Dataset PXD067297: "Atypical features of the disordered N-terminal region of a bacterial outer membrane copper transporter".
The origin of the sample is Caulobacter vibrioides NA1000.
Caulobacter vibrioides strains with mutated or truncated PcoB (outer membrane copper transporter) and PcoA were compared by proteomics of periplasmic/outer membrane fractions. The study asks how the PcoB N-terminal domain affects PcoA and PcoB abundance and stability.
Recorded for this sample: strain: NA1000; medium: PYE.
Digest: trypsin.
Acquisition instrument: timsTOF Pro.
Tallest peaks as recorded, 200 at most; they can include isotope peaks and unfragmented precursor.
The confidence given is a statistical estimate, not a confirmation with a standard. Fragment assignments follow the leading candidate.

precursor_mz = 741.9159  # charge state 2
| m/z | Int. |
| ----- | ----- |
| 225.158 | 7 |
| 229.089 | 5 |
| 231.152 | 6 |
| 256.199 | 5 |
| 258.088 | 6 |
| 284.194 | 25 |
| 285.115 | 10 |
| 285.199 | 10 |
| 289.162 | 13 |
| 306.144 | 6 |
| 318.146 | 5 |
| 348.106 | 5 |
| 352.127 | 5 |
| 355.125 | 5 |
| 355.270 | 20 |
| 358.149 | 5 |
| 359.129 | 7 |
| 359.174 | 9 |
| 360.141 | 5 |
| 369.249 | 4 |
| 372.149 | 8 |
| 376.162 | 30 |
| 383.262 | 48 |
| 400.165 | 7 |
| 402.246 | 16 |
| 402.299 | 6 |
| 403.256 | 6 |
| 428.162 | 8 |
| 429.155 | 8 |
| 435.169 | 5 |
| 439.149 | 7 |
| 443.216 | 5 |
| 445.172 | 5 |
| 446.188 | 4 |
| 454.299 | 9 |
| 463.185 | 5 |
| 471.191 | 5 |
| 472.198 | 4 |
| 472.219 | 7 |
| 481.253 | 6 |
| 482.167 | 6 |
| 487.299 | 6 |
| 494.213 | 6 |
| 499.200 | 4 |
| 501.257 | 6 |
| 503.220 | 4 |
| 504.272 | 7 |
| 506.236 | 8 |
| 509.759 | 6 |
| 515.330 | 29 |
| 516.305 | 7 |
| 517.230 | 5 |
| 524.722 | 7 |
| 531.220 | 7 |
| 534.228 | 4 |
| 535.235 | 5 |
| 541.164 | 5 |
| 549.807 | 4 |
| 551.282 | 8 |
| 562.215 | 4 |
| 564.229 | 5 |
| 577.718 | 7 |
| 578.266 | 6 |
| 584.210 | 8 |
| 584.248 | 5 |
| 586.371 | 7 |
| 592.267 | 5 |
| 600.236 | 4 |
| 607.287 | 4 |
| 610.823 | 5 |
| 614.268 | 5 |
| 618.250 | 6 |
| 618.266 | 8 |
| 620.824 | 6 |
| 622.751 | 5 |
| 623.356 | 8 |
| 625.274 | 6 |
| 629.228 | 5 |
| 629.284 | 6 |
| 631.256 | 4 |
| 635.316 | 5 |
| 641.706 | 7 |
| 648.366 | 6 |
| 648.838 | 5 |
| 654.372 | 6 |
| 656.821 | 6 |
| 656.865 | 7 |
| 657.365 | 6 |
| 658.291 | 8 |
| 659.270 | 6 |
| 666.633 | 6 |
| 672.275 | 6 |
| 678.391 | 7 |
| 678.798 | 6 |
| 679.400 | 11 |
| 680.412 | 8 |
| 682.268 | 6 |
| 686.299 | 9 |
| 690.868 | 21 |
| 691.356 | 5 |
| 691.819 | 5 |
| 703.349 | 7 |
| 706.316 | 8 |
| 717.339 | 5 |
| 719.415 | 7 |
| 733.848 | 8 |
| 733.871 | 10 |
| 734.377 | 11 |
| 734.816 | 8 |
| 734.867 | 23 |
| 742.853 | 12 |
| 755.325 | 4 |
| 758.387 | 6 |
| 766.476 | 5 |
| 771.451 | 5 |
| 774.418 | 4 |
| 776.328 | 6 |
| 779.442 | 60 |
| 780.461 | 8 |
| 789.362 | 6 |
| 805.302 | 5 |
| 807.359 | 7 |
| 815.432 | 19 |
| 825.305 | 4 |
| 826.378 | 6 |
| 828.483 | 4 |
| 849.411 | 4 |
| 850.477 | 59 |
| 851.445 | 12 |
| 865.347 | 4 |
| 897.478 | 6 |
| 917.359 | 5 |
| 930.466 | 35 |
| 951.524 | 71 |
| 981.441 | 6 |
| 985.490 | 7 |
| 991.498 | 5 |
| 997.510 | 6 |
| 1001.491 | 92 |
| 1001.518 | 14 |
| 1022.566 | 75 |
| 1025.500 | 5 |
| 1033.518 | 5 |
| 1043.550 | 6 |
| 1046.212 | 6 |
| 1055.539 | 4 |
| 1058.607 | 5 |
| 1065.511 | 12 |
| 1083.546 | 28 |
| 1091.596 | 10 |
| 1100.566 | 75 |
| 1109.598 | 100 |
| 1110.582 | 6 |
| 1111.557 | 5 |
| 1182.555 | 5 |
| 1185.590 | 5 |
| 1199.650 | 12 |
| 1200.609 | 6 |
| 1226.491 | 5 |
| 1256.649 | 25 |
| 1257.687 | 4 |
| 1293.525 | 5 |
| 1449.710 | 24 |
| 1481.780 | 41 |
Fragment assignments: y_5 at 586.371 | y_7 +ND at 815.432 | y_8 +D at 930.466 | y_9 +A at 1001.491 | y_9(2+) at 501.257 | y_10 +V at 1100.566 | y_11 +V at 1199.650 | y_12(2+) +L at 656.865 | b_3 +AVL at 284.194 | b_4 +V at 383.262 | b_9 at 897.478 | y_10-NH3 at 1083.546 | b_11-NH3 at 1065.511 | a_3 at 256.199 | a_4 at 355.270 | b_3 iso1 at 285.199 | y_12(2+) iso1 at 657.365
Matches:
#1 AVLVVADNDNALLR (prob. 0.98)
Modified residues: none | Bond coverage: 7 of 13 | From protein: Electron transfer flavoprotein subunit alpha (CCNA_00763, A0A0H3C7R1) | Position in protein: 2-15
Probably co-isolated: NNFSATATYLLNR (2+, m/z 742.88): y_2 at 289.162 | b_3 at 376.162 | y_3 at 402.246 | y_4 at 515.330 | b_5 at 534.228 | y_5 at 678.391 | b_7 at 706.316 | y_6 at 779.442 | b_8 at 807.359 | y_7 at 850.477 | y_8 at 951.524 | y_9 at 1022.566 | y_10 at 1109.598